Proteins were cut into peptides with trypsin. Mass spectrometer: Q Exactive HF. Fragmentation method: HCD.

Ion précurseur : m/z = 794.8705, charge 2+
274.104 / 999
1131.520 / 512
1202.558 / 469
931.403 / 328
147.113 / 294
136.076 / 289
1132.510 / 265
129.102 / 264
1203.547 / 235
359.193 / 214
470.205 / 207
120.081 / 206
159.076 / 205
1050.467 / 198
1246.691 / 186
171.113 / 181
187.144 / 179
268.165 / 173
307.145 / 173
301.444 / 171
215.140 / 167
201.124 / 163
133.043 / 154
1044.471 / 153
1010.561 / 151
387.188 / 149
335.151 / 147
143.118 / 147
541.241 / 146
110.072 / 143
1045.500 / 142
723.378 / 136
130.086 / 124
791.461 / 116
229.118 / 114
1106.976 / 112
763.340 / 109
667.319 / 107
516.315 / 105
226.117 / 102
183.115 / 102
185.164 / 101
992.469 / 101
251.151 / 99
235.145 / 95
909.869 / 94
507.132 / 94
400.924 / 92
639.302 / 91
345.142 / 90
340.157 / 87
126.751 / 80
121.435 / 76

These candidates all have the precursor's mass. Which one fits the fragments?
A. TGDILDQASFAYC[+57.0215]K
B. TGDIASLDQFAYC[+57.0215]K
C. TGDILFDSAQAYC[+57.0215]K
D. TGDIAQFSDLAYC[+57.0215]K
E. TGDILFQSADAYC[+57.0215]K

Candidate B: TGDIASLDQFAYC[+57.0215]K. How many b and y ions does each candidate match? 8 for A, 11 for B, 8 for C, 9 for D and 8 for E.

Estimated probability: 0.99
What each peak is:
  120.08 immonium F
  129.10 y1-H2O
  130.09 y1-NH3
  133.04 immonium C(cam)
  136.08 immonium Y
  147.11 y1
  159.08 b2
  183.12 int. SL-H2O
  201.12 int. SL
  229.12 int. DI
  274.10 b3
  307.15 y2
  359.19 a4
  387.19 b4
  470.21 y3
  541.24 y4
  931.40 y7
  1044.47 y8
  1131.52 y9
  1202.56 y10